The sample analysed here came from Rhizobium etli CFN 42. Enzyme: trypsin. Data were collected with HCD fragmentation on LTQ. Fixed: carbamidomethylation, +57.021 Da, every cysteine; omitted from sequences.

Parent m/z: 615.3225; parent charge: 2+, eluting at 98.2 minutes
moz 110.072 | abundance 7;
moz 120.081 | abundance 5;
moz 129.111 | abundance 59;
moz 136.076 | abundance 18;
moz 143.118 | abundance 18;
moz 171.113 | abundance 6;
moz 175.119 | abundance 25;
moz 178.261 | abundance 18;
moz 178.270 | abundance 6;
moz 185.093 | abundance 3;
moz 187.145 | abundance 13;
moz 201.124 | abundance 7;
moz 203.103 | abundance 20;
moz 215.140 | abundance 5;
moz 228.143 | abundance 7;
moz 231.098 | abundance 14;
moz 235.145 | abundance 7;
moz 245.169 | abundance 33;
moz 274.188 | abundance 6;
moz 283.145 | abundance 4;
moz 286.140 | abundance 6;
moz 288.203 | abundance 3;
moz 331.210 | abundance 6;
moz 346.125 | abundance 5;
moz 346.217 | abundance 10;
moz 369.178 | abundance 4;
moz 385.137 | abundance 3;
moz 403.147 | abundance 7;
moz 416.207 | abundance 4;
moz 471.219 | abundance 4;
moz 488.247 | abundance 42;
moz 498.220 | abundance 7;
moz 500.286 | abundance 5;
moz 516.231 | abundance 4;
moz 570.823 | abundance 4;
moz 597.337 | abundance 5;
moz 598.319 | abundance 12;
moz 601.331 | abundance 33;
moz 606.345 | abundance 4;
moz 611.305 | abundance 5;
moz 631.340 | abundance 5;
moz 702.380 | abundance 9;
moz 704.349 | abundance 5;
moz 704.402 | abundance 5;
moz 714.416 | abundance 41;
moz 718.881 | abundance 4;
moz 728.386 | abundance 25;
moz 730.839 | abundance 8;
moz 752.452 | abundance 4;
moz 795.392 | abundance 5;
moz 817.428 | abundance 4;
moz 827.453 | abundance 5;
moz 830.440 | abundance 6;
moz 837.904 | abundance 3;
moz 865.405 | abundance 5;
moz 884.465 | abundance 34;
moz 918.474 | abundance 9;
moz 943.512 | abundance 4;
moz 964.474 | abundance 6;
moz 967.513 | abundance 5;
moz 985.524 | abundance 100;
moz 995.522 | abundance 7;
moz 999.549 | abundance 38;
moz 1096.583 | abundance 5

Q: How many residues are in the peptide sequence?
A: Residue count: 11.

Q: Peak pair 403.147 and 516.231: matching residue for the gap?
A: The difference is 113.084, which corresponds to leucine or isoleucine (L/I), residue mass 113.084.

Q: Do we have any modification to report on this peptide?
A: No, none to report.

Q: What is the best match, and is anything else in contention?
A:
* TEDGLLLPSER	0.99

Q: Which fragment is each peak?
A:
y1 175.119
a2 203.103
b2 231.098
int DGL 286.140
b3 346.125
b4-H2O 385.137
b4 403.147
y4-NH3 471.219
y4 488.247
b5-H2O 498.220
b5 516.231
y5 601.331
b6-H2O 611.305
y6 714.416
y9 999.549

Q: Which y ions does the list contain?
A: y1, y4, y5, y6 and y9.

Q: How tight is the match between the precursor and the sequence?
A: Theoretical m/z 615.3222; mass error +0.4 ppm.

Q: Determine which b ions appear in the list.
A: b2, b3, b4 and b5.

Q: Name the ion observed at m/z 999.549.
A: At m/z 999.549 the ion is y9, which denotes the last 9 residues (DGLLLPSER), charge 1+.